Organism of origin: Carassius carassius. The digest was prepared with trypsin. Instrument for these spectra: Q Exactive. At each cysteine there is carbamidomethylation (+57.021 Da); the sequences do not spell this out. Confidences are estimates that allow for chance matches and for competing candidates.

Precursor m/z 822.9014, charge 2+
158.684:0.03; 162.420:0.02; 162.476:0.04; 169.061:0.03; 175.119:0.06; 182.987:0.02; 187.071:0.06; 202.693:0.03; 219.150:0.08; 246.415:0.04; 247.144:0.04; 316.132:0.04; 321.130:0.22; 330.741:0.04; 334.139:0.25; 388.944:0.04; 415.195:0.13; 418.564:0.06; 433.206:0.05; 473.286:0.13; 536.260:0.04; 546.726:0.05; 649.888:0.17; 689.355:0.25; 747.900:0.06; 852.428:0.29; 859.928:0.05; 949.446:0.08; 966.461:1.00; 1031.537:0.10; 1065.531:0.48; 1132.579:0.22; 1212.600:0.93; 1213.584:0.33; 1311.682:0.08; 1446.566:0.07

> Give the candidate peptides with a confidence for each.
EGFVFVNYSEGQIR
How sure: very strong

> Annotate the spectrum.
[(175.119, "y1+"), (473.286, "y4+"), (689.355, "y6+"), (966.461, "y8+"), (1065.531, "y9+"), (1212.600, "y10+"), (187.071, "b2+"), (334.139, "b3+"), (433.206, "b4+"), (169.061, "b2-H2O+"), (316.132, "b3-H2O+"), (415.195, "b4-H2O+"), (219.150, "int FV-CO"), (247.144, "int FV")]

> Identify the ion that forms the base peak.
The identity of the m/z 966.461 peak is y8+: the last 8 residues (NYSEGQIR), charge 1+.

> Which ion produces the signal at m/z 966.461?
The ion at m/z 966.461 is y8+, corresponding to the last 8 residues (NYSEGQIR), charge 1+.